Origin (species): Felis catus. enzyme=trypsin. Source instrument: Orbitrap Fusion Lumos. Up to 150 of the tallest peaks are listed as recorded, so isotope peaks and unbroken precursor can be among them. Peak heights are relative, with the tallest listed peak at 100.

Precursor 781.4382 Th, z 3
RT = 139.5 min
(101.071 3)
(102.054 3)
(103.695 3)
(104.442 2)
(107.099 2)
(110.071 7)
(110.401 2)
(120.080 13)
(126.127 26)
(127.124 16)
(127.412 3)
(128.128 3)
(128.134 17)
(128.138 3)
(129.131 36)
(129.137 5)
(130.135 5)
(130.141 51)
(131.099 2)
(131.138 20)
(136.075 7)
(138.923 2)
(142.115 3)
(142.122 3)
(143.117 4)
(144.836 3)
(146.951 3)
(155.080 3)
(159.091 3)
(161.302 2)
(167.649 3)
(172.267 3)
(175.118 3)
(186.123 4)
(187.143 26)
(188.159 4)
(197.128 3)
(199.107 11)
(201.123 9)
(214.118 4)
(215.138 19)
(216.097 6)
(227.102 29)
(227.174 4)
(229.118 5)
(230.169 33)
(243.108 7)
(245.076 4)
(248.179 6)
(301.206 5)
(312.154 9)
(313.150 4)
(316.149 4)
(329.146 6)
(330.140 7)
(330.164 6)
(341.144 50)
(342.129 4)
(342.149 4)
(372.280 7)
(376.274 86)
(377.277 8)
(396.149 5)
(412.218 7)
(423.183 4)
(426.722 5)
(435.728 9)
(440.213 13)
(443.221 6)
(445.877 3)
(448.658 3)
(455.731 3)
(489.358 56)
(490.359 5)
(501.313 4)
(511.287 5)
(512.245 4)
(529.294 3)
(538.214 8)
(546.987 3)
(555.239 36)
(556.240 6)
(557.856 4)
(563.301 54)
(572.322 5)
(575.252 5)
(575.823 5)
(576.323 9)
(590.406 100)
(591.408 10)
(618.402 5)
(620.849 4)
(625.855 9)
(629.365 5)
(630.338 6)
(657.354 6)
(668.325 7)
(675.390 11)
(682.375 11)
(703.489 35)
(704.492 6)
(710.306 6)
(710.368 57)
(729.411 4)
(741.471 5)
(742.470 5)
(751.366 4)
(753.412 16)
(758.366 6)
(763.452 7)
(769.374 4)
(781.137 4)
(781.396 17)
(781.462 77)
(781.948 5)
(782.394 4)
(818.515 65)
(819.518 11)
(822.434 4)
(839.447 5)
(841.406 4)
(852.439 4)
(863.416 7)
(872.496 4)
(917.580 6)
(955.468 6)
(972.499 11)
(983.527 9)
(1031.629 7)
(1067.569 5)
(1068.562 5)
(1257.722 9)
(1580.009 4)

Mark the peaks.
376.274 y1+ +K(tmt) | 489.358 y2+ +L | 590.406 y3+ +T | 703.489 y4+ +I | 818.515 y5+ +D | 917.580 y6+ +V | 1031.629 y7+ +N | 1257.722 y9+ +PE | 629.365 y9++ | 215.138 b2+ +TI | 529.294 b5+ +LSN | 657.354 b6+ +Q | 972.499 b9+ +TVD | 572.322 y8-NH3++ | 620.849 y9-NH3++ | 197.128 b2-H2O+ | 511.287 b5-H2O+ | 955.468 b9-NH3+ | 1067.569 b10-H2O+ | 187.143 a2+ | 186.123 internal-NV-CO | 199.107 internal-PE-CO | 201.123 internal-LS | 214.118 internal-NV | 227.102 internal-PE | 227.174 internal-IL | 229.118 internal-DI | 243.108 internal-NQ | 312.154 internal-DIT-H2O | 316.149 internal-TVD | 329.146 internal-NVD | 330.140 internal-SNQ | 330.164 internal-DIT | 341.144 internal-PEN | 440.213 internal-PENV | 443.221 internal-LSNQ | 555.239 internal-PENVD | 668.325 internal-PENVDI | 101.071 immonium Q | 102.054 immonium E | 230.169 tag ion | 126.127 tag reporter | 127.124 tag reporter | 128.128 tag reporter | 128.134 tag reporter | 128.138 tag reporter | 129.131 tag reporter | 129.137 tag reporter | 130.135 tag reporter | 130.141 tag reporter | 131.138 tag reporter | 342.149 internal-PEN isotope | 377.277 y1+ isotope | 490.359 y2+ isotope | 556.240 internal-PENVD isotope | 591.408 y3+ isotope | 704.492 y4+ isotope | 819.518 y5+ isotope

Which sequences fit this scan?
* TILSNQTVDIPENVDITLK(tmt), probability 99%

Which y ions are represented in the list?
y1, y2, y3, y4, y5, y6, y7 and y9.